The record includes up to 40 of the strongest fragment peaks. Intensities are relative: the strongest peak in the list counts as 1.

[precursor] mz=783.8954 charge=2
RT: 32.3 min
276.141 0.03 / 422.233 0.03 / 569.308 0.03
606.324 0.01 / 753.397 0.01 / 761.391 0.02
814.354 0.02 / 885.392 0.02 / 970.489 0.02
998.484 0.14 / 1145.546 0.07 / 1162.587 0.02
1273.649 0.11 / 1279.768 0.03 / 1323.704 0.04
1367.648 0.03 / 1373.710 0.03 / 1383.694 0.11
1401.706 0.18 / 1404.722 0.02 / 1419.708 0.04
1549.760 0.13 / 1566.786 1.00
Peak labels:
422.233  y3 +KQF
569.308  y4 +F
1323.704  y11
814.354  b7
885.392  b8 +A
998.484  b9 +I
1145.546  b10 +F
1273.649  b11 +K
1401.706  b12 +Q
1383.694  b12-H2O
970.489  a9
1373.710  a12
1566.786  precursor
Sequence: NELEGRDAIFKQF
ID confidence: almost certain, 99%
Mods: none
Mass error: -4.8 ppm
Share of listed intensity explained: 84%
Backbone bonds with an ion: 7 of 12
From protein: Pterin-4-alpha-carbinolamine dehydratase (PCBD1, P61457)
Protein positions: 26-38
Neutral mass: 1565.776 Da
Order not shown by the fragments: N1-E2, L3-D7

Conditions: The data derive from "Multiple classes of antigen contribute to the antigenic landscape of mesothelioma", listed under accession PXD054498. Sample origin: Homo sapiens. Experimental condition: material: pleural effusion cells; clinical group: epithelioid malignant pleural mesothelioma; extract: HLA class I peptides (W6/32 immunoprecipitation). Take into account that no protease digestion was applied to these peptides. The measurements were made on Bruker Daltonics timsTOF series.